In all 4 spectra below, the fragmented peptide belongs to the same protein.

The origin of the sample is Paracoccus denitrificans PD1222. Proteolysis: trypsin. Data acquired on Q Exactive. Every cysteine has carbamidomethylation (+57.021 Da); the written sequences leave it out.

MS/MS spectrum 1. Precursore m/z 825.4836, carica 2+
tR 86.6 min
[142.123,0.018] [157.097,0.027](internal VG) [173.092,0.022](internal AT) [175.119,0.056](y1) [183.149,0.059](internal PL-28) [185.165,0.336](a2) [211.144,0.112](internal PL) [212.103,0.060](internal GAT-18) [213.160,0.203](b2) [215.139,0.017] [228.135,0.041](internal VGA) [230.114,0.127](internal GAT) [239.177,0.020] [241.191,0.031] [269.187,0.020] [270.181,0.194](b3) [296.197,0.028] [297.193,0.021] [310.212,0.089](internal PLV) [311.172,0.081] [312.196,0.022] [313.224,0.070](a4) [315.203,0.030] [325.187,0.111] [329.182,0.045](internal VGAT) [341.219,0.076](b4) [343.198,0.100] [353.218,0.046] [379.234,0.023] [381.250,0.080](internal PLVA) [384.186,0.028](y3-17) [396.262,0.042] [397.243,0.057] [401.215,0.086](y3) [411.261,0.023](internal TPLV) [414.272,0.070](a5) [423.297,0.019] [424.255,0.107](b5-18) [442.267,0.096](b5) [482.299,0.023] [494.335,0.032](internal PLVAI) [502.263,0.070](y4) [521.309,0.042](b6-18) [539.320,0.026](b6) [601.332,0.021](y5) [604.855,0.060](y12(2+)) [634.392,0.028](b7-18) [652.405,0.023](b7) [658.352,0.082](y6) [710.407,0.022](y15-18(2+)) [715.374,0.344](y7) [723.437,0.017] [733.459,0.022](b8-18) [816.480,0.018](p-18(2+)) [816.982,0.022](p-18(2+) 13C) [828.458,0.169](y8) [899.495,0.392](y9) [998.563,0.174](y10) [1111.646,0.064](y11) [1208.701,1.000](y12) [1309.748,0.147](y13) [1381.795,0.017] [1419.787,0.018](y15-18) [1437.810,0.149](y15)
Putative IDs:
  LVGATPLVAIGGVTPER [99%]

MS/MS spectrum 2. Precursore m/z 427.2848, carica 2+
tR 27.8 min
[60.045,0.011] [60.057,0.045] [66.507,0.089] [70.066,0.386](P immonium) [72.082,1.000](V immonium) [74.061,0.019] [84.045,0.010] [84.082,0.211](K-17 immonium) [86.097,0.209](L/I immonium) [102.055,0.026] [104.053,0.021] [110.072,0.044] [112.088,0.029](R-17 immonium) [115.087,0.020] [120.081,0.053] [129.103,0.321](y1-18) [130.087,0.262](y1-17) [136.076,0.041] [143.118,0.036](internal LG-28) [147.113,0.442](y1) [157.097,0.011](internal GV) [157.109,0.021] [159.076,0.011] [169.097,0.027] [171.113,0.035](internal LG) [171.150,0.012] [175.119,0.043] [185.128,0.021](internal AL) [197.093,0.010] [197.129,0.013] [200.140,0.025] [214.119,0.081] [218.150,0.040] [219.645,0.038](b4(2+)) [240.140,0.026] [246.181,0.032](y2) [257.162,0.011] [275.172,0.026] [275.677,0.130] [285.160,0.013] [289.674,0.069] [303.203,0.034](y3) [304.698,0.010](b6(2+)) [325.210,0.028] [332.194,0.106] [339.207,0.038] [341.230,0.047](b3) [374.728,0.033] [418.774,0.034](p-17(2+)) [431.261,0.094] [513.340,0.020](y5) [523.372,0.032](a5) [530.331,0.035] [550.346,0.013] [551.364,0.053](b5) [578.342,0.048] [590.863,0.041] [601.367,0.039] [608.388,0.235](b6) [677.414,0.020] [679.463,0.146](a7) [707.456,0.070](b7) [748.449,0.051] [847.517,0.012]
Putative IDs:
  RALPLGVK [99%]

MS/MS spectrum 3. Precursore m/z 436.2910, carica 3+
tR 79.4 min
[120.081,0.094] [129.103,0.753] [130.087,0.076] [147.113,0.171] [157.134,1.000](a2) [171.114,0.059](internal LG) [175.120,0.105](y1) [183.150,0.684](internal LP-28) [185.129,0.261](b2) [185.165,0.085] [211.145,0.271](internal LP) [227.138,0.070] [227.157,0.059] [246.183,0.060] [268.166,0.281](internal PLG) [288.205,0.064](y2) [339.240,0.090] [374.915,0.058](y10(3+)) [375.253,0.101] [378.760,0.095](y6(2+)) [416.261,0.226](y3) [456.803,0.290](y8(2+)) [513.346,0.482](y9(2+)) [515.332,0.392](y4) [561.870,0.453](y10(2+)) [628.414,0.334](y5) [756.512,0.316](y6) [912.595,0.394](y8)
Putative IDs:
  ALPLGVKLVQIR [99%]

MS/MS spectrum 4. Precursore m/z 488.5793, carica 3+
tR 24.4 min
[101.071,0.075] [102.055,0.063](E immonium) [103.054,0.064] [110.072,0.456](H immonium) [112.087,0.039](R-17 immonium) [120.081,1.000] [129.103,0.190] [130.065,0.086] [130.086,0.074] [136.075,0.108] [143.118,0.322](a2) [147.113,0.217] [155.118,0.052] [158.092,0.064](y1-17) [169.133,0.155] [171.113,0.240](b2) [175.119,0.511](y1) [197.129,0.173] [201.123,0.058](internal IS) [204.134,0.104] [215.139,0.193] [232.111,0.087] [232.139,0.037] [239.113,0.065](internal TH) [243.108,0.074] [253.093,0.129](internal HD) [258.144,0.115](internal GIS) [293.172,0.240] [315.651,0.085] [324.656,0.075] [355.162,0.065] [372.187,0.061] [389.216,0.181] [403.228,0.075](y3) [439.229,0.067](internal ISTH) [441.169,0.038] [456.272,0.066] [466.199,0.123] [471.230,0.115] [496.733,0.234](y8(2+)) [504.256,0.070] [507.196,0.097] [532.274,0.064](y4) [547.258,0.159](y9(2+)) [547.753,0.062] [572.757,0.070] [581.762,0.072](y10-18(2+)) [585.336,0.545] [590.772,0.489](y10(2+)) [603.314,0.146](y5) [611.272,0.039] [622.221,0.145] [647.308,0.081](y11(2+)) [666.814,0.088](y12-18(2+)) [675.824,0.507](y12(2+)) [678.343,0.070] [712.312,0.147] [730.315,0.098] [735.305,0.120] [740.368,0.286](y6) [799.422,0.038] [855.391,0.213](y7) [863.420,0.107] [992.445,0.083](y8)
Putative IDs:
  LGISTHDHAELDR [99%]

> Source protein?
Thiamine-phosphate diphosphorylase (Pden_0038, A1AY11).

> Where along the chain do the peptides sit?
RALPLGVK (18-25), ALPLGVKLVQIR (19-30), LGISTHDHAELDR (96-108), LVGATPLVAIGGVTPER (146-162).

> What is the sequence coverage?
43 of the 198 residues, or 22%.